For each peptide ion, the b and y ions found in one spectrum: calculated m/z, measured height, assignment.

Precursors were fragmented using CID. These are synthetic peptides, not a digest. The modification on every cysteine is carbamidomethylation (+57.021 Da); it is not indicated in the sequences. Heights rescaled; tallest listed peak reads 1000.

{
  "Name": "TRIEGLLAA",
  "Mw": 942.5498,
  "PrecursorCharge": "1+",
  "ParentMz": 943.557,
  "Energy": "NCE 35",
  "mz_values": [371.240,387.260,444.282,500.283,557.304,573.324,670.388,783.472,842.509,854.509],
  "intensity_values": [62,3,3,1000,55,1,105,245,65,460],
  "ann": ["b3","y4","y5","b4","b5","y6","b6","b7","y8","b8"]
}

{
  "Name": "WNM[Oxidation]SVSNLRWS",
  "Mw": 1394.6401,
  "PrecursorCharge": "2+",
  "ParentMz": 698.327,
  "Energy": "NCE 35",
  "mz_values": [292.129,301.130,338.182,431.233,448.165,448.230,535.197,548.266,561.314,605.288,634.265,645.806,675.357,721.297,762.389,835.340,861.458,948.424,948.490,1095.525,1104.526,1209.568,1290.605],
  "intensity_values": [96,118,16,70,485,485,92,126,153,99,218,1000,215,22,740,34,138,339,339,224,255,40,2],
  "ann": ["y2","b2","y5++","y7++","b3","y3","b4","y9++","y4","y10++","b5","b10++","y5","b6","y6","b7","y7","b8","y8","y9","b9","y10","b10"]
}

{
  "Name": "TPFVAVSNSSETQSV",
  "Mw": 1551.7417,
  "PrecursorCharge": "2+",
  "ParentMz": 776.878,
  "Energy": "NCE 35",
  "mz_values": [333.177,346.176,434.225,445.245,516.282,563.267,615.350,650.299,702.382,737.331,816.425,851.374,903.457,938.406,990.489,1037.475,1108.512,1119.532,1207.580,1220.579,1348.638,1354.649,1435.670],
  "intensity_values": [64,66,195,190,224,112,1000,143,175,168,107,112,226,911,93,221,216,612,58,197,264,3,10],
  "ann": ["y3","b3","y4","b4","b5","y5","b6","y6","b7","y7","b8","y8","b9","y9","b10","y10","y11","b11","y12","b12","b13","y13","b14"]
}

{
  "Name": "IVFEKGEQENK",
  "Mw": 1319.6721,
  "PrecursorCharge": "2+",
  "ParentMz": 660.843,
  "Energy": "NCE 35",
  "mz_values": [213.160,261.156,309.186,324.153,360.228,390.198,402.219,416.712,466.248,481.233,489.271,518.257,530.769,554.767,587.791,604.301,617.366,647.299,674.387,704.321,803.430,832.416,931.488,961.458,1060.531,1108.527,1174.574,1207.595],
  "intensity_values": [55,83,1,2,43,27,1,60,8,21,78,78,2,1000,6,221,41,31,13,447,90,231,44,143,129,297,37,5],
  "ann": ["b2","y2","b5++","y5++","b3","y3","b7++","y7++","b8++","y8++","b4","y4","b9++","y9++","b10++","y10++","b5","y5","b6","y6","b7","y7","b8","y8","b9","y9","b10","y10"]
}

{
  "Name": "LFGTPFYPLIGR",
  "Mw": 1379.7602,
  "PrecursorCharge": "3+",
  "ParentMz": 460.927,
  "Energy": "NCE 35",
  "mz_values": [173.116,175.119,229.658,232.140,261.160,278.184,318.181,345.224,359.716,419.229,433.250,458.309,481.777,516.282,532.300,555.361,634.345,663.350,718.425,826.413,865.493,1036.550],
  "intensity_values": [17,22,6,77,15,1000,6,177,189,11,50,11,10,12,4,659,7,47,15,16,2,1],
  "ann": ["y3++","y1","y4++","y2","b2","y5++","b3","y3","y6++","b4","y7++","y4","y8++","b5","y9++","y5","y11++","b6","y6","b7","y7","b9"]
}

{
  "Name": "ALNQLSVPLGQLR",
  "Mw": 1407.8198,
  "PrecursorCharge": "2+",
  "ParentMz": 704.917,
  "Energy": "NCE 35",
  "mz_values": [288.203,299.171,342.214,391.748,416.262,427.230,435.264,473.283,540.314,555.835,586.367,612.857,627.346,669.399,683.420,726.414,782.488,823.467,869.520,936.551,982.604,993.573,1110.663,1121.631,1224.706,1234.715],
  "intensity_values": [20,11,1,1,10,45,1,55,153,4,12,69,47,3,1000,128,136,5,407,19,81,5,18,19,5,14],
  "ann": ["y2","b3","y6++","y7++","y3","b4","y8++","y4","b5","y10++","y5","y11++","b6","y12++","y6","b7","y7","b8","y8","b9","y9","b10","y10","b11","y11","b12"]
}